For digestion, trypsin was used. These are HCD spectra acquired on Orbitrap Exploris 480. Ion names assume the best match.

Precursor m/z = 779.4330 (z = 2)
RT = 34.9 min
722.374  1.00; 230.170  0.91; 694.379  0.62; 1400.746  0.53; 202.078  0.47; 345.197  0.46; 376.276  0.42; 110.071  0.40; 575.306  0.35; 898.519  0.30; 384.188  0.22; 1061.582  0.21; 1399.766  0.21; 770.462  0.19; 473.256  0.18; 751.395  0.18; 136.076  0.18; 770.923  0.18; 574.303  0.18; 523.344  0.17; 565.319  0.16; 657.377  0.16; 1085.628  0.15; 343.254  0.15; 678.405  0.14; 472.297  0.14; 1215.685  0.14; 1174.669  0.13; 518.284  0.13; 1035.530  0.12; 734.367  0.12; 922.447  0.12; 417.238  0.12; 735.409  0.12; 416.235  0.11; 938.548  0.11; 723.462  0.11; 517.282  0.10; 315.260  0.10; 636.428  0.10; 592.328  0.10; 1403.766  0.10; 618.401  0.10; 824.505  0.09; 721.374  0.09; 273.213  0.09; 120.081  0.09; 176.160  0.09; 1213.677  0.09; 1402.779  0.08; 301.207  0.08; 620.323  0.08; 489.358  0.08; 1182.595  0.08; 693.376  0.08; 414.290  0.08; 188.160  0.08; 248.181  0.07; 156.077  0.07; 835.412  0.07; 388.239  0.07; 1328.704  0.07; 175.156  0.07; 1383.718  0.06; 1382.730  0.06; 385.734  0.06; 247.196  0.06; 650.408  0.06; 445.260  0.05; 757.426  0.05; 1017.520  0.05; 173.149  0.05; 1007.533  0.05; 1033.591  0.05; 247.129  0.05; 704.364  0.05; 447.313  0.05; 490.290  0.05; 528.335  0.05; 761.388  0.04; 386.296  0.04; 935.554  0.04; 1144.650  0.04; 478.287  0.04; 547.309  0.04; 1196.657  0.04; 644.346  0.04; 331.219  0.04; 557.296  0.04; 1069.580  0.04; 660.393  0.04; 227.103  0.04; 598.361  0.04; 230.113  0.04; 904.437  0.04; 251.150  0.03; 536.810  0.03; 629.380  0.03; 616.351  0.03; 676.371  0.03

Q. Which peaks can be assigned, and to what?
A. 376.276 y1, 523.344 y2, 636.428 y3, 723.462 y4, 824.505 y5, 938.548 y6, 1085.628 y7, 1213.677 y8, 345.197 b1, 473.256 b2, 620.323 b3, 734.367 b4, 835.412 b5, 922.447 b6, 1035.530 b7, 1182.595 b8, 1196.657 y8-NH3, 904.437 b6-H2O, 1017.520 b7-H2O, 445.260 a2, 592.328 a3, 1007.533 a7, 770.923 prec-NH3(2+), 120.081 imm F, 230.170 whole tag

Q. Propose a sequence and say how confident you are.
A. (+229.16)-DQFNTSLFK(+229.16)
Reliability: 90%